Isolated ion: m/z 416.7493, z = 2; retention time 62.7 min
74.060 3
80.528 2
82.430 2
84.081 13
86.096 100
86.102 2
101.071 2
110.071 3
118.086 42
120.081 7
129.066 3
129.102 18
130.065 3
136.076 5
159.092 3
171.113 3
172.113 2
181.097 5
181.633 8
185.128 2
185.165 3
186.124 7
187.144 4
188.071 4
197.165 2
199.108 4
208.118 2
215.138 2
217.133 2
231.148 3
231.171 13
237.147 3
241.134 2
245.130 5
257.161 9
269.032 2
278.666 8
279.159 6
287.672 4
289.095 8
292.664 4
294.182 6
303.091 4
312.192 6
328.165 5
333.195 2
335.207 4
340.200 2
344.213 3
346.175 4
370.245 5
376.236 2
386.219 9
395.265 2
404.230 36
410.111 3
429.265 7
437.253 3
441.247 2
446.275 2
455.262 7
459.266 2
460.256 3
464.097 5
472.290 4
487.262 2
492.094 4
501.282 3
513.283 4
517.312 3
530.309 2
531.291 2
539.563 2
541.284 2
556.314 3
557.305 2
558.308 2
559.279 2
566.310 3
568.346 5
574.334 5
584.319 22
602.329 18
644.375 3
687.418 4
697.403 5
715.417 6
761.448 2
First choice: AGKFPTLV, confident, 99%
Modifications: none; Molecular formula: C40H65N9O10; Precursor error: -1.7 ppm; Explained intensity: 67%; Backbone bonds with an ion: 7 of 7; Peptide ends: one end was not made by the enzyme; Residues whose order the peaks leave open: none
Labelled peaks: 86.096 (imm(L/I)), 118.086 (y1), 404.230 (b4), 584.319 (b6-H2O), 602.329 (b6), 231.171 (y2), 84.081 (imm(K-NH3)), 257.161 (b3), 386.219 (b4-H2O), 429.265 (y4), 186.124 (int(GK)), 120.081 (imm(F)), 312.192 (int(PTL)), 294.182 (int(PTL-H2O)), 715.417 (b7), 574.334 (a6), 697.403 (b7-H2O), 181.097 (int(PT-H2O)), 328.165 (int(FPT-H2O)), 245.130 (int(FP)), 292.664 (b6-H2O++), 199.108 (int(PT)), 687.418 (a7), 346.175 (int(FPT)), 187.144 (int(TL-CO)), 129.066 (b2), 74.060 (imm(T)), 171.113 (int(PT-CO)), 501.282 (b5), 215.138 (int(TL)), 376.236 (a4), 761.448 (y7), 101.071 (a2), 333.195 (int(GKF)), 217.133 (int(FP-CO))

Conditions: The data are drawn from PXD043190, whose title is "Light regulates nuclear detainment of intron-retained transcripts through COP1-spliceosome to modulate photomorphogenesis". organism=Arabidopsis thaliana. Conditions of this sample: genotype: DCS1 overexpression (YFP tag); treatment: immunoprecipitation bait DCS1 (YFP tag). The protease here was trypsin. The instrument in this experiment was Orbitrap Fusion; ions were fragmented by HCD.